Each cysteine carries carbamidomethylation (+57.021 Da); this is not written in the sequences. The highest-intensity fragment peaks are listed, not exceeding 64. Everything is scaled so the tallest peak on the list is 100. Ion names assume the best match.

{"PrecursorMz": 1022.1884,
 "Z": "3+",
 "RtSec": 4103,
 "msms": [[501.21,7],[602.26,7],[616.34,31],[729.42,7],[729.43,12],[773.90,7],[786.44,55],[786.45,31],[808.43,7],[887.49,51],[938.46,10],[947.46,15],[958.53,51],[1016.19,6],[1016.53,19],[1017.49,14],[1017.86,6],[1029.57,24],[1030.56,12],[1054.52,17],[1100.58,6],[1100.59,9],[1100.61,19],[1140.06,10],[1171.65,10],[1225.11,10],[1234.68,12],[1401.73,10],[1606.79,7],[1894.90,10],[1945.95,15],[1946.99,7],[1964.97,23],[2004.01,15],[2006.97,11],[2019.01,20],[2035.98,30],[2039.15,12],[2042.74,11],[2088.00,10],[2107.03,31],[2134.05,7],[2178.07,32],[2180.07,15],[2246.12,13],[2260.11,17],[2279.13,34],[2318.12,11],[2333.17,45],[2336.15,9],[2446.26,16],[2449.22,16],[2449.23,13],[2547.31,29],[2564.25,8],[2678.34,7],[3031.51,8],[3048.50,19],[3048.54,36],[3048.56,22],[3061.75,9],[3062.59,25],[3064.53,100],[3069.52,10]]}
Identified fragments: nothing assigned
Proposed sequence: no peptide assigned

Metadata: Source species: Chryseobacterium nematophagum. Sample details: material: culture supernatant (secreted proteins); time: overnight culture; extract: TCA precipitation. The protease here was trypsin. The instrument was timsTOF HT.